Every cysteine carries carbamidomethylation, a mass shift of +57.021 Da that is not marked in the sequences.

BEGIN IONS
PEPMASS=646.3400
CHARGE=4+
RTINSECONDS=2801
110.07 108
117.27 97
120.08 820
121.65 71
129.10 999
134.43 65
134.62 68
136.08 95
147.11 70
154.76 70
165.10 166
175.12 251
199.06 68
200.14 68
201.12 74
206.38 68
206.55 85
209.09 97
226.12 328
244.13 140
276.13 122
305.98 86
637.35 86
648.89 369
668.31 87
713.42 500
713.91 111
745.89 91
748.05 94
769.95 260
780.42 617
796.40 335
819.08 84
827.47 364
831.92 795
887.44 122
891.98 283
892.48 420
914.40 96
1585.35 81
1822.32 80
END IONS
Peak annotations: {"y1 +R": 175.12, "y7": 713.42, "y12++": 648.89, "y14++ +IE": 769.95, "y15++ +D": 827.47, "y16++ +E": 891.98, "y20+++": 748.05, "y21+++ +P": 780.42, "b2 +KD": 244.13, "b2-H2O": 226.12, "y16++ isotope": 892.48}
Potential peptides:
1) KDPSEDKEDIESNLLRPTGVALR: 90%
Theoretical neutral mass: 2581.3348 Da
Precursor error: -1.5 ppm
Explained intensity: 41%
Bond coverage: 8 of 22
From protein: Dysferlin (DYSF, O75923)
Taxon: Homo sapiens
Measured neutral mass: 2581.331 Da

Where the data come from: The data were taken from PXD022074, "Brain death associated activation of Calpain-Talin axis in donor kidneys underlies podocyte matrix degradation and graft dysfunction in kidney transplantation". The biological source of the sample is Homo sapiens. The study asks whether proteolytic degradation of podocyte cytoskeletal proteins in kidneys donated after brain death relates to post-transplant graft dysfunction. Pooled donor kidney biopsies from suboptimal and good outcome groups were separated by SDS-PAGE, and gel lanes were cut into slices for protein topography and migration analysis (PROTOMAP). Each pool was run in two aliquot lanes. Recorded for this sample: run type: fraction series; material: kidney cortex biopsy, pooled; fraction: gel slice 05. The peptides result from digestion with trypsin. Recorded on Q Exactive HF.